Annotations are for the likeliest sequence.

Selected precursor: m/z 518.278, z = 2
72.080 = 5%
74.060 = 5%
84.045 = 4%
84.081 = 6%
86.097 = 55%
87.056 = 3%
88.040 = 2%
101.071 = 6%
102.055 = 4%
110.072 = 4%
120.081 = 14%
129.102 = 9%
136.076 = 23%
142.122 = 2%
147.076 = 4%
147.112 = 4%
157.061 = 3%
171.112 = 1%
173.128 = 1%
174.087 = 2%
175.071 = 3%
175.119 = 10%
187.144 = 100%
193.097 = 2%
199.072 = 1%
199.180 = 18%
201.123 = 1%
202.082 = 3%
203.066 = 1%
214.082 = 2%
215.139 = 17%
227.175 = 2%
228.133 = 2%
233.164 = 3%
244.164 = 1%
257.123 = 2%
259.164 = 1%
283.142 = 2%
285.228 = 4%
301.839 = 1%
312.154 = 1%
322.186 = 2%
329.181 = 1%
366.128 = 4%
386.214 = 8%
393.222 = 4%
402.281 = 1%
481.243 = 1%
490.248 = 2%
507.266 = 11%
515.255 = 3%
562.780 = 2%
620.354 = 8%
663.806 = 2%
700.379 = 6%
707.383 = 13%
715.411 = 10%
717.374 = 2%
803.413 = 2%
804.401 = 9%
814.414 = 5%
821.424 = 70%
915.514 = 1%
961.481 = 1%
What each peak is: {"175.119": "y1", "322.186": "y2", "393.222": "y3", "507.266": "y4", "620.354": "y5", "707.383": "y6", "821.424": "y7", "215.139": "b2", "329.181": "b3", "803.413": "y7-H2O", "804.401": "y7-NH3", "312.154": "b3-NH3", "74.060": "a1", "187.144": "a2", "173.128": "internal SL-CO", "174.087": "internal NS-CO", "201.123": "internal SL", "202.082": "internal NS", "228.133": "internal IN", "86.097": "imm(L/I)", "87.056": "imm(N)", "120.081": "imm(F)"}
Proposed peptide: TINSLNAFR (probable)
Chemical formula: C45H74N14O14
Calculated monoisotopic mass: 1034.5509 Da
Matched intensity: 66%
Bonds covered: 7 of 8
From protein: Dol-P-Man:Man(5)GlcNAc(2)-PP-Dol alpha-1,3-mannosyltransferase (SMACR_03603, A0A8S9A2E4)
Protein's organism: Sordaria macrospora
Neutral mass: 1034.541 Da
Order not shown by the fragments: T1-I2

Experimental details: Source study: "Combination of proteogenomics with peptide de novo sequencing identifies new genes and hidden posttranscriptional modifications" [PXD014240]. The sample originates from Sordaria macrospora. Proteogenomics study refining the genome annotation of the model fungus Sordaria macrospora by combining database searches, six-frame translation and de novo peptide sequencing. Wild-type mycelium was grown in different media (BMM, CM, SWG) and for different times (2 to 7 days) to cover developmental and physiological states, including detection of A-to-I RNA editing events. Digested with trypsin.